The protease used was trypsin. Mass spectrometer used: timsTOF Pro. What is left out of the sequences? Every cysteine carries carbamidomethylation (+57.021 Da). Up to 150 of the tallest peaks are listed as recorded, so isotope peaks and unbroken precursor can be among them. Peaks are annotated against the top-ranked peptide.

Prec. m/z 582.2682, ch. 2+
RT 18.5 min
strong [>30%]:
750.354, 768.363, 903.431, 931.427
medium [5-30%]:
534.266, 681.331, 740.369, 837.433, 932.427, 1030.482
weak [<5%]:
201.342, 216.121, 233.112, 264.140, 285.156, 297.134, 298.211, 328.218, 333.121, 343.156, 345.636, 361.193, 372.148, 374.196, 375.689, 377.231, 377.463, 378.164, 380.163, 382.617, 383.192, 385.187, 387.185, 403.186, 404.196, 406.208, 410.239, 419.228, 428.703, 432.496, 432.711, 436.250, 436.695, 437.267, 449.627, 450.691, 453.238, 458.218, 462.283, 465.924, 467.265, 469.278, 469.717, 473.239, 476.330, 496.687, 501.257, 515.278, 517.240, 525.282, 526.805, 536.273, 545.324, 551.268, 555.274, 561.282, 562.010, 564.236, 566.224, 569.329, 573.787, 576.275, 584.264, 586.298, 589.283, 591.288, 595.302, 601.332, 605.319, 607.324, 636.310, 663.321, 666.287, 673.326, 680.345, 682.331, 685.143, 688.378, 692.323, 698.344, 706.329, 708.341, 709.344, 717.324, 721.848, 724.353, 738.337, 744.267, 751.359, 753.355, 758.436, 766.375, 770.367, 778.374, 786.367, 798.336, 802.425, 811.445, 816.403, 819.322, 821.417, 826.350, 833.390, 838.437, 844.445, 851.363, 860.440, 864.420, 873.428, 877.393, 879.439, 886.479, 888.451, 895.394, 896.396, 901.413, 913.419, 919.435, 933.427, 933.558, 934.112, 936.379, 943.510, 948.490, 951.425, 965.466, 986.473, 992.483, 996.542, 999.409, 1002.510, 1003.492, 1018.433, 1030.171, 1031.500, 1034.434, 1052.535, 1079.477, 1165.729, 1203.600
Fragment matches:
233.112 → y2 +VD
534.266 → b4
681.331 → b5 +F
768.363 → b6 +S
931.427 → b7 +Y
378.164 → y3-18
826.350 → y7-18
517.240 → b4-17
663.321 → b5-18
750.354 → b6-18
913.419 → b7-18
740.369 → a6
903.431 → a7
682.331 → b5 M+1
751.359 → b6-18 M+1
932.427 → b7 M+1
933.427 → b7 M+2
Candidate sequences:
  RYVDFSYVD | near certain, 99%
Calculated mass: 1162.5295 Da
Error: -6.6 ppm
Cleavages seen: 4 of 8
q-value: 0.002
Termini: one end was not made by the enzyme
Residues whose order the peaks leave open: R1-D4, V8-D9